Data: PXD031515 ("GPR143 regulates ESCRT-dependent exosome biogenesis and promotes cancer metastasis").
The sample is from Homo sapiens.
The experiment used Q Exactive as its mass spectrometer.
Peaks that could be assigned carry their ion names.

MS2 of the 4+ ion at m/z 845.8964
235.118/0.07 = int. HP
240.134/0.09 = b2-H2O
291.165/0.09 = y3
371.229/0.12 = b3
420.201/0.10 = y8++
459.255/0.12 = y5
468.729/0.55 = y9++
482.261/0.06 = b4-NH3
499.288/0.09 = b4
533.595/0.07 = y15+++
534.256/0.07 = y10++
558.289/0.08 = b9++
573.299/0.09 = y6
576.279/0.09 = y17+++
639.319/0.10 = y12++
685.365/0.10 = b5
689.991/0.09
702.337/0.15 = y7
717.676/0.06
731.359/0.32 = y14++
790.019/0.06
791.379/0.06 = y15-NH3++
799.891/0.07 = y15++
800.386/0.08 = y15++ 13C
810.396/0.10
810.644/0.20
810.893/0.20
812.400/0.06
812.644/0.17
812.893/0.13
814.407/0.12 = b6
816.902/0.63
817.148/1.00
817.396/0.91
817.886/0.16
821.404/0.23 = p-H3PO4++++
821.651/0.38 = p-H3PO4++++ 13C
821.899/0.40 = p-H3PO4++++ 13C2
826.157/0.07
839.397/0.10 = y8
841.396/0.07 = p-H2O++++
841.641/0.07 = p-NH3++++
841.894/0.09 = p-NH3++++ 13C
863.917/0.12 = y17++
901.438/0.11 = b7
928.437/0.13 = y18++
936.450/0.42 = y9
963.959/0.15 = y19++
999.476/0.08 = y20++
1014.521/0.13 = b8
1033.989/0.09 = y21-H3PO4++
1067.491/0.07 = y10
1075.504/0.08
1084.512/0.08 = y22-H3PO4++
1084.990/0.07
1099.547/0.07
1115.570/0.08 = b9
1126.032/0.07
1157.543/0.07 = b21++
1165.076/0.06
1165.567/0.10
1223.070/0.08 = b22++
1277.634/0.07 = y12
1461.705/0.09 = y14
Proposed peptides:
- KEIQWESLTTS[+79.9663]AAEGAHPSPLMPHENPASGK, likely
- KEIQWESLTT[+79.9663]SAAEGAHPSPLMPHENPASGK, long shot
The peaks do not settle the modification site.
Taxon: Homo sapiens | Observed mass: 3379.556 Da